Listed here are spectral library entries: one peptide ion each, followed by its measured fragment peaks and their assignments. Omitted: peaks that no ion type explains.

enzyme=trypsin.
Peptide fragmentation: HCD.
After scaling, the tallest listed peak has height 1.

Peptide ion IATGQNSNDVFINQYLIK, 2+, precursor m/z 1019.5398
(157.134,0.14) a2 | (173.094,0.09) AT internal | (185.128,0.37) b2 | (186.088,0.12) GQ internal | (228.136,0.16) IN internal
(243.110,0.21) QN internal | (249.161,0.14) YL-CO internal | (260.198,0.32) y2 | (277.156,0.10) YL internal | (286.177,0.09) b3
(287.135,0.31) TGQ internal | (358.174,0.13) ATGQ internal | (360.227,0.10) VFI internal | (373.281,0.33) y3 | (375.206,0.09) FIN internal
(401.177,0.08) TGQN internal | (406.174,0.13) NQY internal | (471.260,0.12) b5 | (519.258,0.28) INQY internal | (536.347,0.31) y4
(585.298,0.08) b6 | (664.412,0.15) y5 | (778.447,0.75) y6 | (884.376,0.09) b9-NH3 | (891.535,0.55) y7
(901.406,0.10) b9 | (1000.481,0.09) b10 | (1038.601,1.00) y8 | (1137.661,0.34) y9 | (1252.700,0.38) y10
(1366.745,0.41) y11 | (1453.772,0.44) y12 | (1567.828,0.41) y13 | (1735.879,0.10) y15-NH3
Conf.: confident, 99%

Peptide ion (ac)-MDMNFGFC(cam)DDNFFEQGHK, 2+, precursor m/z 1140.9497
(174.059,0.41) b1 | (195.089,0.11) GH internal | (219.080,0.39) DM-CO internal | (234.123,0.20) NF-CO internal | (246.092,0.30) MN internal
(247.075,0.28) DM internal | (262.119,0.13) NF internal | (266.161,0.11) y2-H2O | (284.172,0.18) y2 | (289.087,1.00) b2
(319.141,0.12) NFG internal | (341.195,0.36) y3 | (361.118,0.72) DMN internal | (392.133,0.13) a3 | (420.127,0.73) b3
(451.242,0.13) y4-H2O | (452.226,0.19) y4-NH3 | (469.253,0.33) y4 | (516.164,0.13) b4-H2O | (534.170,0.39) b4
(580.291,0.13) y5-H2O | (598.298,0.49) y5 | (664.219,0.13) b5-NH3 | (681.236,0.63) b5 | (721.238,0.17) b6-NH3
(738.263,0.18) b6 | (745.357,0.46) y6 | (892.433,0.23) y7 | (1006.477,0.32) y8 | (1121.510,0.31) y9
(1236.526,0.40) y10 | (1379.547,0.17) y11-NH3 | (1396.557,0.76) y11 | (1543.613,0.35) y12 | (1582.627,0.16) y13-H2O
(1600.655,0.87) y13 | (1601.653,0.95) y13 isotope | (1747.723,0.18) y14 | (1748.739,0.26) y14 isotope | (1861.762,0.14) y15
Conf.: confident, 99%

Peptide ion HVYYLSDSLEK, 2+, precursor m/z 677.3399
(147.113,0.30) y1 | (209.140,1.00) a2 | (237.135,0.66) b2 | (258.144,0.07) y2-H2O | (276.155,0.08) y2
(382.188,0.16) b6^2 | (476.270,0.14) y4 | (954.473,0.16) y8 | (1117.542,0.56) y9 | (1216.606,0.11) y10
Conf.: confident, 99%

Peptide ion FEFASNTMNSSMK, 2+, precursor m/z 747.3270
(159.077,0.03) AS internal | (191.118,0.13) FA-CO internal | (202.082,0.07) SN internal | (219.113,0.14) FA internal | (249.124,0.80) a2
(277.119,1.00) b2 | (278.155,0.06) y2 | (288.134,0.02) FAS-H2O internal | (303.132,0.05) SNT internal | (306.145,0.03) FAS internal
(365.189,0.06) y3 | (424.188,0.18) b3 | (452.219,0.12) y4 | (491.209,0.04) y9-H2O^2 | (495.222,0.02) b4
(549.236,0.02) y5-NH3 | (566.261,0.16) y5 | (600.756,0.02) y11-NH3^2 | (697.301,0.18) y6 | (798.348,0.17) y7
(912.392,0.20) y8 | (981.416,0.08) y9-H2O | (982.405,0.11) y9-NH3 | (999.425,0.62) y9 | (1052.445,0.06) y10-H2O
(1053.438,0.08) y10-NH3 | (1070.464,0.41) y10 | (1199.520,0.04) y11-H2O | (1200.512,0.07) y11-NH3 | (1217.533,0.40) y11
(1346.584,0.04) y12
Conf.: confident, 99%